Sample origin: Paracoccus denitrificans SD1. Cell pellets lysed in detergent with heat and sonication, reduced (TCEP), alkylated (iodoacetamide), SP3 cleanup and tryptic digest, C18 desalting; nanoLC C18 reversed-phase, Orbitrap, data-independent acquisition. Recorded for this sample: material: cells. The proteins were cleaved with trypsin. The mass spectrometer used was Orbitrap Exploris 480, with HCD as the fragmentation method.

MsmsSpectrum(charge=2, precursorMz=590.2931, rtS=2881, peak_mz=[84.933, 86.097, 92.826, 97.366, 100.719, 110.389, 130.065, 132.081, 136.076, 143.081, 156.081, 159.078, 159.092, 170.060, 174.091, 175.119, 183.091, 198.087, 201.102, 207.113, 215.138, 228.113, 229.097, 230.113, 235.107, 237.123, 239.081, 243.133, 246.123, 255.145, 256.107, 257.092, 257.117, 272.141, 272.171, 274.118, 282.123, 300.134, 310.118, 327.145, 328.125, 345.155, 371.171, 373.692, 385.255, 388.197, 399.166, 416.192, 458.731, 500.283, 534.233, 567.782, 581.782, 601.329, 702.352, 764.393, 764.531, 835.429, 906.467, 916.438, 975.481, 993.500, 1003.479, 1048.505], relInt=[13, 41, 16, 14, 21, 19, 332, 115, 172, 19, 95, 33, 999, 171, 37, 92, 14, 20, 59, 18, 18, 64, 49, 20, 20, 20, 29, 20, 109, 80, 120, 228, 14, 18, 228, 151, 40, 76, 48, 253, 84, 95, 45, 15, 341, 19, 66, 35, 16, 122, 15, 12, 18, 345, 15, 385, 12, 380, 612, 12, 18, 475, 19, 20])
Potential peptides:
1. WSAAYTDIPR (confidence 99%)
Calculated mass: 1178.5720 Da | Intensity explained: 74% | Bonds covered: 9 of 9 | From protein: Glucose-methanol-choline oxidoreductase (Pden_4710, A1BB77) | Protein positions: 213-222 | Stretches of unproven order: none
Peak labels:
ion	m/z
imm W	159.092
y8	906.467
y9	993.500
y6	764.393
y7	835.429
y5	601.329
y3	385.255
b3-H2O	327.145
y2	272.171
imm Y	136.076
b2	274.118
y4	500.283
b2-H2O	256.107
a2	246.123
b3	345.155
y1	175.119
y2-NH3	255.145
imm L/I	86.097
b4	416.192
internal-SA	159.078
internal-AY	235.107
internal-SAA	230.113
internal-AA	143.081
a4	388.197
y9-H2O	975.481
p-NH3++	581.782
internal-AY-CO	207.113
y6-H2O++	373.692